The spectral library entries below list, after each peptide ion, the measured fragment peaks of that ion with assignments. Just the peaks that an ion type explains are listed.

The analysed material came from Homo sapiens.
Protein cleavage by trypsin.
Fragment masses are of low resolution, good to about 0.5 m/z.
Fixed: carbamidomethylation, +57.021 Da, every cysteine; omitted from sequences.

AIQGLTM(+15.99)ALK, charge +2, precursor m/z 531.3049
{157.2, 32} [a2]
{185.1, 78} [b2]
{242.2, 26} [y2-H2O]
{313.2, 112} [b3]
{331.4, 36} [y3]
{370.3, 33} [b4]
{430.5, 385} [y8-H2O++]
{439.4, 999} [y8++]
{522.6, 318} [precursor-H2O++]
{579.4, 176} [y5]
{580.4, 32} [y5 isotope]
{584.5, 23} [b6]
{692.5, 79} [y6]
{693.4, 42} [y6 isotope]
{749.5, 610} [y7]
{750.5, 225} [y7 isotope]
{802.6, 42} [b8]
{860.6, 42} [y8-NH3]
{861.5, 21} [y8-NH3 isotope]
{877.6, 272} [y8]
{878.6, 86} [y8 isotope]
{915.7, 152} [b9]
{916.5, 42} [b9 isotope]
Assignment confidence: near certain, 99%